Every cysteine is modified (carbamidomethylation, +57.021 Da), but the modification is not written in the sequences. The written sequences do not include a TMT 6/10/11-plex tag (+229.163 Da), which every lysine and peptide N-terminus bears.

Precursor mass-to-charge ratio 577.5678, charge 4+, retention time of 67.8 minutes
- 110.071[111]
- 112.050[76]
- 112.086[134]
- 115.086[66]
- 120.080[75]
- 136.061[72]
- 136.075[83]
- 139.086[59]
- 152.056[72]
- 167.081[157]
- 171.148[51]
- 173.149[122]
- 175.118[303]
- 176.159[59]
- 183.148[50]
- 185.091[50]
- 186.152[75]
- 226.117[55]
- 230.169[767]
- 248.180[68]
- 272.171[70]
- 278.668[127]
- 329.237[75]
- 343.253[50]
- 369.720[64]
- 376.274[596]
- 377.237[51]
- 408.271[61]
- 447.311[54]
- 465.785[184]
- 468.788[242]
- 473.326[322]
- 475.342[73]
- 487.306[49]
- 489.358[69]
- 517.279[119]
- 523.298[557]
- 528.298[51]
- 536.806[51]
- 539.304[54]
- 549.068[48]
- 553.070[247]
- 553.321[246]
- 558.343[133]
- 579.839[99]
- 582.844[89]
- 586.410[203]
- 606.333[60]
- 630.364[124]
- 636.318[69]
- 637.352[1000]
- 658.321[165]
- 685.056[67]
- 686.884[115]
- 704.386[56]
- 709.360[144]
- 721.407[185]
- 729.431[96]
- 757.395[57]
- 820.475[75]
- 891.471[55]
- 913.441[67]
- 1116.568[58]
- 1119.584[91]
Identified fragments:
mz,ion
175.12,y1 +R
278.67,y4^2 +PQR
329.24,b1 +V
408.27,b3^2 +KE
465.79,b4^2 +D
523.30,b5^2 +D
579.84,b6^2 +L
637.35,b7^2 +D
686.88,b8^2 +V
539.30,y4-17
369.72,y6-98^2
468.79,y8-98^2
582.84,y10-98^2
553.07,p-98^4
112.09,R-17 immonium
230.17,cleaved tag
553.32,p-98^4+i
Call: VKEDDLDVVLS(+79.97)PQRR (secure, 99%)
Modified residues: phosphorylation on S11; Error: +0.9 ppm; Intensity explained: 49%; Precursor neutral mass: 2306.242 Da; Residues the ladder does not order: K2-E3, V9-S11, P12-R14

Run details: Origin (species): Homo sapiens. The enzyme used for digestion was trypsin. Run on Q Exactive.